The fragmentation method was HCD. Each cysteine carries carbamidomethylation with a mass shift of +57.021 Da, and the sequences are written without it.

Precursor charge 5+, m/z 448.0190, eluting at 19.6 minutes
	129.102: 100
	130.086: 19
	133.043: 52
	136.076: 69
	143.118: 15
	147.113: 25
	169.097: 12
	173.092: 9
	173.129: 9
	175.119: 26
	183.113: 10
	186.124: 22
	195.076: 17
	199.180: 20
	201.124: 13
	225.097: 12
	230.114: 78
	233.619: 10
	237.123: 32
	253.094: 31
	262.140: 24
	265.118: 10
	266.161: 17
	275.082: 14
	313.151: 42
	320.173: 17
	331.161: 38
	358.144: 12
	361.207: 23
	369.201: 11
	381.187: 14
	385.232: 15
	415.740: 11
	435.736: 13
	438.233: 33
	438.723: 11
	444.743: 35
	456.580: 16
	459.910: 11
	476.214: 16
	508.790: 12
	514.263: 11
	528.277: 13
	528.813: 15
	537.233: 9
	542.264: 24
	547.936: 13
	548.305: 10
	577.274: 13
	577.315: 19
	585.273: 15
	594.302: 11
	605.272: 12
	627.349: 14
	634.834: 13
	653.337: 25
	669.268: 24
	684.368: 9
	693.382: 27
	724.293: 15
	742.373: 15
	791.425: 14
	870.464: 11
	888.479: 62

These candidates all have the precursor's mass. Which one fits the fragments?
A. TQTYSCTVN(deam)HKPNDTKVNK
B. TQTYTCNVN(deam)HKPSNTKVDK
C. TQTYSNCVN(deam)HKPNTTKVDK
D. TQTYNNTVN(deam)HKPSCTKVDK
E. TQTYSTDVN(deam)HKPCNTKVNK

TQTYTCNVN(deam)HKPSNTKVDK (B). How many b and y ions does each candidate match? 3 for A, 14 for B, 5 for C, 5 for D and 3 for E.

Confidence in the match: 0.98
Peak annotations: 129.102 y1-H2O, 130.086 y1-NH3, 133.043 C(cam) immonium, 136.076 Y immonium, 147.113 y1, 225.097 int(N(deam)H-CO), 230.114 b2, 237.123 int(TY-CO), 253.094 int(N(deam)H), 262.140 y2, 265.118 int(TY), 266.161 int(HK), 275.082 int(CN), 313.151 b3-H2O, 331.161 b3, 361.207 y3, 381.187 int(N(deam)HK), 435.736 y8-H2O++, 444.743 y8++, 456.580 y12+++, 476.214 b4-H2O, 508.790 y9++, 528.277 int(PSNTK), 547.936 y14+++, 577.315 y10++, 627.349 int(PSNTKV), 634.834 y11++, 684.368 y12++, 791.425 y7, 870.464 y8-H2O, 888.479 y8